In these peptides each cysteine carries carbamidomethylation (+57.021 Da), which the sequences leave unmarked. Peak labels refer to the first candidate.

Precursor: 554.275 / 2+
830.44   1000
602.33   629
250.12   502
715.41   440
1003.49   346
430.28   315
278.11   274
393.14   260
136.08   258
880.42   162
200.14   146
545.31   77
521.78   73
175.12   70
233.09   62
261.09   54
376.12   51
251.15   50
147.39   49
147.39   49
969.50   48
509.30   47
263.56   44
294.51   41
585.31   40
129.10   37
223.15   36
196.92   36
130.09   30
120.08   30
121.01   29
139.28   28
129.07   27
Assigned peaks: y1 +R = 175.12; y4 +GVV = 430.28; y5 +N[+0.9840] = 545.31; y6 +G = 602.33; y7 +L = 715.41; y8 +D = 830.44; b2 +NY = 278.11; b3 +D = 393.14; y6-NH3 = 585.31; b2-NH3 = 261.09; b3-NH3 = 376.12; a2 = 250.12; Y immonium = 136.08
Peptide call: NYDLGN[+0.9840]GVVR
Match confidence: 99%
Alternative assignments: none
PTMs: deamidation on N6
Monoisotopic mass: 1106.5356 Da
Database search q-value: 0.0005
Observed mass: 1106.535 Da
Residues whose order the peaks leave open: N1-Y2, G7-V9

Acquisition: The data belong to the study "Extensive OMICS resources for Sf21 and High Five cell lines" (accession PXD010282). The study covers Spodoptera frugiperda and Trichoplusia ni. Experimental condition: strain: High Five; material: cells; extract: tryptic peptides, high pH reversed-phase prefractionated; method: MaxQuant Andromeda peak list, HCD FTMS. Digestion of the proteins employed trypsin. Fragment peaks have been charge-reduced to 1+ wherever their charge could be determined.